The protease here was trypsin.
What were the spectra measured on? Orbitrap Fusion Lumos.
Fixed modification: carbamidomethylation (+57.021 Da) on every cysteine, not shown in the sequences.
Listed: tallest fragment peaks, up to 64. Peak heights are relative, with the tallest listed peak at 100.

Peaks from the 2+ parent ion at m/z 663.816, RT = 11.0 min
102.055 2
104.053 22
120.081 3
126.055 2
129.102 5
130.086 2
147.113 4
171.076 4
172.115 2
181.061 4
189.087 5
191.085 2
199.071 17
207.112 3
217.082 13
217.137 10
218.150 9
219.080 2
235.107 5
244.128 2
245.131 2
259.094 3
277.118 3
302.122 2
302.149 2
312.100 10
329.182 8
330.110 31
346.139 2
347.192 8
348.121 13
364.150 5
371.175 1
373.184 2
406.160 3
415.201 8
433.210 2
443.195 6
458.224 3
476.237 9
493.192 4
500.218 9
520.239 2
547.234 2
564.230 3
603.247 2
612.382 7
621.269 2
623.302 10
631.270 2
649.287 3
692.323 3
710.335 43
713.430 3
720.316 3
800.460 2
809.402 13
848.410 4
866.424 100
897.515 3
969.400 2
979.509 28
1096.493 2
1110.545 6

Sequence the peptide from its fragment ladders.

A precursor at m/z 663.816 with charge 2+ means a neutral mass of 1325.617 Da.

y ions read from the C-terminal end; the starting point is water plus a proton (19.018):
y1 147.113: +128.095 = K
y2 218.150: +71.037 = A
y3 347.192: +129.042 = E
y4 476.237: +129.045 = E
y5 623.302: +147.065 = F
y6 710.335: +87.033 = S
y7 809.402: +99.067 = V
y8 866.424: +57.022 = G
y9 979.509: +113.085 = L/I
y10 1110.545: +131.036 = M
Beyond the last y ion, up to the whole peptide (MH+): 216.08 = a gap, perhaps D + T, or E + S

b series, read from the N-terminus, starting from a proton (1.007):
b2 217.082: +216.075 = a gap, perhaps D + T, or E + S
b3 348.121: +131.039 = M

These singly charged ions give only part of the sequence: [216.075 Da]MLGVSFEEAK. Read L as L or I.

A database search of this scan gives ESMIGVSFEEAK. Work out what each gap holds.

Gap 216.075 -> ES (216.075)
Whole peptide: calculated 1325.617 Da, measured 1325.617.

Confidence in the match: 99%
Ions assigned: a1 at 102.055, imm. M at 104.053, imm. F at 120.081, y1-H2O at 129.102, y1-NH3 at 130.086, y1 at 147.113, a2 at 189.087, int. SM-CO at 191.085, b2-H2O at 199.071, int. SF-CO at 207.112, b2 at 217.082, int. MI-CO at 217.137, y2 at 218.150, int. SM at 219.080, int. SF at 235.107, int. GVS at 244.128, int. MI at 245.131, int. EE at 259.094, int. FE at 277.118, y3-H2O at 329.182, b3-H2O at 330.110, int. SFE-H2O at 346.139, y3 at 347.192, b3 at 348.121, int. SFE at 364.150, int. FEE at 406.160, b4-H2O at 443.195, y4-H2O at 458.224, y4 at 476.237, int. SFEE at 493.192, b5-H2O at 500.218, y5 at 623.302, y6-H2O at 692.323, y6 at 710.335, y7 at 809.402, y8-H2O at 848.410, y8 at 866.424, y9 at 979.509, y10 at 1110.545